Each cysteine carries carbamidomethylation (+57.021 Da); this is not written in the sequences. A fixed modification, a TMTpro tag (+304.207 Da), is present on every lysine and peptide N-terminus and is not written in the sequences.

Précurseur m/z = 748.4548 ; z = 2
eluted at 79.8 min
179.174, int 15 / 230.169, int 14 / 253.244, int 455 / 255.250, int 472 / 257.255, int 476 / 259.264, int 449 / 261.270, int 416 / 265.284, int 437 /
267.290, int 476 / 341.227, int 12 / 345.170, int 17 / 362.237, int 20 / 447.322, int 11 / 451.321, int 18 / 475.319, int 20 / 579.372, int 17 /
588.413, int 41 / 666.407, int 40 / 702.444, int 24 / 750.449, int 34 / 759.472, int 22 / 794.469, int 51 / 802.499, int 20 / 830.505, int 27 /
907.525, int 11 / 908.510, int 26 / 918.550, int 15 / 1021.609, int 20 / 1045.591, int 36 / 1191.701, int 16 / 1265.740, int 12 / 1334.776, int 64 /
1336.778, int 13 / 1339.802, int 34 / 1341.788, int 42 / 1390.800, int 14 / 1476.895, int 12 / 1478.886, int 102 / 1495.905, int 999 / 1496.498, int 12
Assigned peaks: 451.321 = y1 +K, 579.372 = y2 +Q, 666.407 = y3 +S, 794.469 = y5 +GA, 908.510 = y6 +N, 1021.609 = y7 +L, 362.237 = b1 +G, 475.319 = b2 +L, 588.413 = b3 +L, 702.444 = b4 +N, 759.472 = b5 +G, 830.505 = b6 +A, 1045.591 = b8 +SQ, 447.322 = a2, 1495.905 = parent
Candidates:
* GLLNGASQK - 90%
Chemical formula: C53[13C]14H116N14[15N]4O19 | Monoisotopic mass: 1494.9015 Da | Error: -4.3 ppm | Matched intensity: 27% | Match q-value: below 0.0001 | Residues whose order the peaks leave open: none

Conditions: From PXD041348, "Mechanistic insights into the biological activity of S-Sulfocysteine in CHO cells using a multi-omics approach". Organism of origin: Cricetulus griseus. Conditions of this sample: run type: fraction series; strain: CHO-K1 GS; material: cells; extract: tryptic peptides, high pH reversed-phase fraction; fraction: fraction 4. Enzyme: trypsin. Acquired on timsTOF Pro.